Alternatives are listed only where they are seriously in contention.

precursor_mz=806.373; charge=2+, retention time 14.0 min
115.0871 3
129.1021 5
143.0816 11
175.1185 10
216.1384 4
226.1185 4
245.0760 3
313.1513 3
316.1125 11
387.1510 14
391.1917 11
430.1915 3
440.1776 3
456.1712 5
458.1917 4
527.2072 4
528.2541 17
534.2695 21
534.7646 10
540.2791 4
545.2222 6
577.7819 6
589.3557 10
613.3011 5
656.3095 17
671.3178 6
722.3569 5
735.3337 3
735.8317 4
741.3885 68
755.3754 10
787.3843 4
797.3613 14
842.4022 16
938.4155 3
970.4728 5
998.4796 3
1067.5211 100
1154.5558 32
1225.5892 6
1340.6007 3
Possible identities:
* AAEDASPQSVQHSER (secure)
Modifications: none | Molecular formula: C64H102N22O27 | Calculated monoisotopic mass: 1610.7285 Da | Cleavages seen: 12 of 14 | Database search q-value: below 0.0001 | Order not fixed by the main ion series: S13-E14
Fragment ions:
- y1, 175.1185
- y3, 391.1917
- y4, 528.2541
- y5, 656.3095
- y6, 755.3754
- y7, 842.4022
- y8, 970.4728
- y9, 1067.5211
- y9^2+, 534.2695
- y10, 1154.5558
- y10^2+, 577.7819
- y11, 1225.5892
- y11^2+, 613.3011
- y12, 1340.6007
- y13^2+, 735.3337
- b2, 143.0816
- b4, 387.1510
- b5, 458.1917
- b6, 545.2222
- b5-H2O, 440.1776
- b6-H2O, 527.2072
- b10-H2O, 938.4155
- a2, 115.0871
- a5, 430.1915
- precursor-H2O^2+, 797.3613
- int PQ, 226.1185
- int ED, 245.0760
- int SPQ, 313.1513
- int AED, 316.1125
- int PQSVQ, 540.2791
- y13^2+ iso1, 735.8317

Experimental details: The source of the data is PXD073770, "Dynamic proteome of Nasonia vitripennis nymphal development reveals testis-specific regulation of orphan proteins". The biological material was derived from Nasonia vitripennis. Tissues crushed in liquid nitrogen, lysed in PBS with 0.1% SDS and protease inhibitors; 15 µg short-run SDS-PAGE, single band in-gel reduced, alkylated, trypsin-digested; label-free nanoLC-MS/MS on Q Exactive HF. Peptides were produced with trypsin as the protease. The instrument was Q Exactive HF.